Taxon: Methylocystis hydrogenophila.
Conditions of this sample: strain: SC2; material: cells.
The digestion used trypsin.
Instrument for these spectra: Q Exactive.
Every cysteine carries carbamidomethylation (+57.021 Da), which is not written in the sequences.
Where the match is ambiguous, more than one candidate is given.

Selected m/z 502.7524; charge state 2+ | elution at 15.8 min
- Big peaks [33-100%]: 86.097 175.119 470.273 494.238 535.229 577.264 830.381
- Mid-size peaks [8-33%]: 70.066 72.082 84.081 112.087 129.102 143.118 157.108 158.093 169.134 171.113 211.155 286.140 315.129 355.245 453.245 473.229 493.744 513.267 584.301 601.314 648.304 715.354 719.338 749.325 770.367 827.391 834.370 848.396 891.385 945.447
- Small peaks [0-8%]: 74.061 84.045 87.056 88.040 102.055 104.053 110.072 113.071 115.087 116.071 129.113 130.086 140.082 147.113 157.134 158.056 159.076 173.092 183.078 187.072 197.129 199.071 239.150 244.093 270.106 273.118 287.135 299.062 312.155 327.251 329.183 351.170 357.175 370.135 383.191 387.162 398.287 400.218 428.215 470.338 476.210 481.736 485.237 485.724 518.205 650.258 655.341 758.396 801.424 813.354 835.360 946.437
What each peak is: 175.119 y1 | 494.238 precursor-NH3²⁺ | 535.229 y4 | 470.273 b4 | 830.381 b7 | 848.396 y7 | 112.087 imm R-NH3 | 157.108 y1-H2O | 749.325 y6 | 601.314 b5 | 158.093 y1-NH3 | 493.744 precursor-H2O²⁺ | 715.354 b6 | 355.245 b3 | 72.082 imm V | 453.245 b4-NH3 | 813.354 b7-NH3 | 650.258 y5 | 104.053 imm M | 273.118 y2-NH3 | 387.162 y3-NH3 | 87.056 imm N | 327.251 a3 | 129.113 a1 | 518.205 y4-NH3 | 239.150 b2-NH3 | 88.040 imm D
Call: RVVDMNDR
Match probability: 99%
Mods: none
Theoretical neutral mass: 1003.4869 Da
Cleavages seen: 7 of 7
Observed mass: 1003.490 Da
Residues whose order the peaks leave open: none